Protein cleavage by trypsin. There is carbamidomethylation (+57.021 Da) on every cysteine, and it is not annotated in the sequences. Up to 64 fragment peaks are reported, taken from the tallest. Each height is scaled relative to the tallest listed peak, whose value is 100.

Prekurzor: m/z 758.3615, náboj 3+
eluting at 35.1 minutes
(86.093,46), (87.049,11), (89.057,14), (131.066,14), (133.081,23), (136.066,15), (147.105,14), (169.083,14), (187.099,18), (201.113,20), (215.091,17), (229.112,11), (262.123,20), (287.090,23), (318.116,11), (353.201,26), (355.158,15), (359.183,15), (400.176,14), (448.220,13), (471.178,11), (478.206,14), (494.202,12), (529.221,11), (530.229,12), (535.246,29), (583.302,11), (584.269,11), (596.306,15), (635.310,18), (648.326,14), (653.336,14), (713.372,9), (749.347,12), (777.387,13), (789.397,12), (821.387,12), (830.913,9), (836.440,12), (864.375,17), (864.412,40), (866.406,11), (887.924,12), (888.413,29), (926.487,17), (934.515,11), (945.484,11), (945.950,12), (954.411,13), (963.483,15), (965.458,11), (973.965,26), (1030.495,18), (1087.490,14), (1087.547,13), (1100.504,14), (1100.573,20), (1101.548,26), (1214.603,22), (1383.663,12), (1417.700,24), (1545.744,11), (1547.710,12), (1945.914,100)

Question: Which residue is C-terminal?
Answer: That is lysine (K).

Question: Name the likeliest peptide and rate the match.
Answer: VDIGNDIEGFLHVSEISWDK
Certainty: 0.99

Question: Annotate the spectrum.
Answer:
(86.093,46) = immonium L/I, (87.049,11) = ?, (89.057,14) = ?, (131.066,14) = ?, (133.081,23) = ?, (136.066,15) = ?, (147.105,14) = ?, (169.083,14) = ?, (187.099,18) = ?, (201.113,20) = ?, (215.091,17) = ?, (229.112,11) = ?, (262.123,20) = ?, (287.090,23) = ?, (318.116,11) = ?, (353.201,26) = ?, (355.158,15) = ?, (359.183,15) = ?, (400.176,14) = internal DIGN, (448.220,13) = y_3, (471.178,11) = ?, (478.206,14) = ?, (494.202,12) = ?, (529.221,11) = ?, (530.229,12) = ?, (535.246,29) = y_4, (583.302,11) = ?, (584.269,11) = ?, (596.306,15) = ?, (635.310,18) = ?, (648.326,14) = y_5, (653.336,14) = ?, (713.372,9) = ?, (749.347,12) = ?, (777.387,13) = y_6, (789.397,12) = ?, (821.387,12) = y_14-H2O²⁺, (830.913,9) = ?, (836.440,12) = ?, (864.375,17) = ?, (864.412,40) = y_7, (866.406,11) = ?, (887.924,12) = y_15²⁺, (888.413,29) = ?, (926.487,17) = ?, (934.515,11) = ?, (945.484,11) = y_8-H2O, (945.950,12) = ?, (954.411,13) = ?, (963.483,15) = y_8, (965.458,11) = ?, (973.965,26) = ?, (1030.495,18) = ?, (1087.490,14) = ?, (1087.547,13) = y_19²⁺, (1100.504,14) = y_9, (1100.573,20) = ?, (1101.548,26) = ?, (1214.603,22) = ?, (1383.663,12) = ?, (1417.700,24) = y_12, (1545.744,11) = ?, (1547.710,12) = ?, (1945.914,100) = y_17

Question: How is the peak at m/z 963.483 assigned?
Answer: The peak at m/z 963.483 is y_8: the last 8 residues (VSEISWDK), charge 1+.

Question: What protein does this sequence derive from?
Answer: Small ribosomal subunit protein bS1 (rpsA, P56008, Helicobacter pylori), residues 306 to 325.

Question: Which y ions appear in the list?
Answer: y3, y4, y5, y6, y7, y8, y9, y12, y15, y17 and y19.